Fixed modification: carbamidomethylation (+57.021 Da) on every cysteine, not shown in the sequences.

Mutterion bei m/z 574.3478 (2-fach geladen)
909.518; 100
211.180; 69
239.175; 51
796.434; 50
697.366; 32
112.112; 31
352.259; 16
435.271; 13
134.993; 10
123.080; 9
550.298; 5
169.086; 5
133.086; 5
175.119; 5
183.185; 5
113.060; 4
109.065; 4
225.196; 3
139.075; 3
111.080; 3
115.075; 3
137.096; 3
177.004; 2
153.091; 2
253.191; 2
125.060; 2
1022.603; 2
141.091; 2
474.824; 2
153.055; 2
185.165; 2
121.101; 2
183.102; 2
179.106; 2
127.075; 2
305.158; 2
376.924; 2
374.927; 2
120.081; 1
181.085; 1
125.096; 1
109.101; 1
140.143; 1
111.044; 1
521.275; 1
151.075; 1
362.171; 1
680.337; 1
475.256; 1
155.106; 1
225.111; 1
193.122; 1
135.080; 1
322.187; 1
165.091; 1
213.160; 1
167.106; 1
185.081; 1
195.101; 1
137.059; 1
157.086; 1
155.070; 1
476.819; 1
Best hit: (+26)-VLLVFDLFR
Reliability: 0.85
Runners-up: something else 0.15
Modifications: an acetaldehyde adduct on the N-terminus | Calculated mass: 1146.6801 Da | Explained intensity: 72% | Precursor neutral mass: 1146.681 Da | Order taken from the database: none
Peak annotations:
mz,ion
909.518,y7
211.180,a2
239.175,b2
796.434,y6
697.366,y5
352.259,b3
435.271,y3
550.298,y4
175.119,y1
1022.603,y8
185.165,int. LV-CO
305.158,y2-NH3
120.081,Imm-F
362.171,int. VFD
680.337,y5-NH3
475.256,int. LVFD
322.187,y2
213.160,int. LV

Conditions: The origin of the sample is Nicotiana benthamiana. Sample conditions: material: leaf nuclear fractions and isolated Cajal bodies; extract: fluorescence-activated sorted nuclei and particles, crosslink reversed; method: label-free, Orbitrap Exploris 480, top20 HCD; pooled peak list. The proteins were cleaved with trypsin. Fragments with a clear isotope pattern were recalculated as singly charged ions.